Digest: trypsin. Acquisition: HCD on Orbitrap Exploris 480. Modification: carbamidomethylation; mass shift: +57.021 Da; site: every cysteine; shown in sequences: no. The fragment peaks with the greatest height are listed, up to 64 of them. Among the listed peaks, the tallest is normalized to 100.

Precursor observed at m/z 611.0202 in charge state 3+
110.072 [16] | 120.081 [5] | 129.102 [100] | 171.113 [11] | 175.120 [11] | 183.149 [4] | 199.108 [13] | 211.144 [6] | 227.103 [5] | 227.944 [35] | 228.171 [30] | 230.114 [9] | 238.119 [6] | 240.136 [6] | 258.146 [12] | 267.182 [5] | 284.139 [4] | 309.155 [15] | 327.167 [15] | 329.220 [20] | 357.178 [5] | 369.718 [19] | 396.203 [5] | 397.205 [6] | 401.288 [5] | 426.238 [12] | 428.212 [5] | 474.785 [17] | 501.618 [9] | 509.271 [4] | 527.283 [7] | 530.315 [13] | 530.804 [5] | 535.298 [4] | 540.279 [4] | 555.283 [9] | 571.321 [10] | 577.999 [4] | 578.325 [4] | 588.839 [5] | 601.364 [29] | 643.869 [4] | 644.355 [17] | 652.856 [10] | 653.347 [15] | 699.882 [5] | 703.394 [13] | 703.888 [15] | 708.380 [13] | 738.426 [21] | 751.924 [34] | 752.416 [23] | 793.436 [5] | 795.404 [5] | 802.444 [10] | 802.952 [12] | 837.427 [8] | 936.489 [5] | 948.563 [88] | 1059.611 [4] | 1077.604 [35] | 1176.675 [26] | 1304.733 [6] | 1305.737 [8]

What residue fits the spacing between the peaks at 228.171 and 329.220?
A difference of 101.049 is observed; it matches threonine (T), residue mass 101.048.

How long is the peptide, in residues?
The peptide has 16 residues.

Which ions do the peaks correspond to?
immonium H	110.07
TP-CO internal	171.11
y1	175.12
TP internal	199.11
b2-NH3	211.14
EP internal	227.10
b2	228.17
TQ internal	230.11
PTQ-H2O internal	309.16
PTQ internal	327.17
b3	329.22
QVE internal	357.18
y6^2	369.72
y3	401.29
PTQV internal	426.24
TPTQ internal	428.21
y8^2	474.79
y13^3	501.62
y14^3	535.30
y15^3	578.00
y10^2	588.84
y5	601.36
y11-H2O^2	643.87
y11-NH3^2	644.36
y12^2	703.39
y6	738.43
y13^2	751.92
y14-H2O^2	793.44
y14^2	802.44
y14^2 iso1	802.95
y8	948.56
y9	1077.60
y10	1176.68
y11	1304.73
y11 iso1	1305.74

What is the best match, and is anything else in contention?
VKTPTQVEPLHAEILR (0.99)